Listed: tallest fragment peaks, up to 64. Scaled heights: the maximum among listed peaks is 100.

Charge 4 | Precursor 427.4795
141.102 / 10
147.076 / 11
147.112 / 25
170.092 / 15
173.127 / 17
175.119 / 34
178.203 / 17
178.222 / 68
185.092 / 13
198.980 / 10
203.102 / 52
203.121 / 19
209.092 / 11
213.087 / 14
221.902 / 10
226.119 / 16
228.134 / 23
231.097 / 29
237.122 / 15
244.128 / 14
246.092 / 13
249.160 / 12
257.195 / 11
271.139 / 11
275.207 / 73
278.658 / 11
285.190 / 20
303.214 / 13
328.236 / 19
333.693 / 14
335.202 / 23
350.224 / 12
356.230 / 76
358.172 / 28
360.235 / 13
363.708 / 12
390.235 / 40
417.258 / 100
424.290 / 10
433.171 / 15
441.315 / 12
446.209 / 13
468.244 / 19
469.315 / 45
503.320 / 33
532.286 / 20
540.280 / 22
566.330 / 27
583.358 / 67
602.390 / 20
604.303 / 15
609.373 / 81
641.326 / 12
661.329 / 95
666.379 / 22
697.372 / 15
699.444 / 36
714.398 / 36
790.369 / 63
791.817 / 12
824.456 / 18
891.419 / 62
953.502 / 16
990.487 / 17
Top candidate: TPK(+114.04)EAIEGTYIDKK
Posterior probability: 0.99
Alternative assignments: none close
Chemical formula: C75H123N19O26
Cleavages seen: 8 of 13
Protein: Small ribosomal subunit protein uS17 (RPS11, P62280)
Location: 46-59
Precursor neutral mass: 1705.889 Da
Fragment matches:
* 147.112 = y1
* 275.207 = y2
* 390.235 = y3
* 503.320 = y4
* 666.379 = y5
* 333.693 = y5++
* 824.456 = y7
* 953.502 = y8
* 641.326 = b5
* 468.244 = y8-H2O++

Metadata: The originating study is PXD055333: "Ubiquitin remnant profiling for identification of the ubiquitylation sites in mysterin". Sample from Homo sapiens. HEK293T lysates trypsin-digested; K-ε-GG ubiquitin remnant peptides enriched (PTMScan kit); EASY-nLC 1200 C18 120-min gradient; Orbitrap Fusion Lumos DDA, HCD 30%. Recorded for this sample: strain: HEK293T; material: cells; genotype: mysterin RING finger and ATPase mutant (H4014N/K2426A/K2775A) overexpression; extract: K-ε-GG ubiquitin remnant peptide enrichment. Proteins were digested with trypsin. Peptides were fragmented with HCD and the spectra were recorded on Orbitrap Fusion Lumos.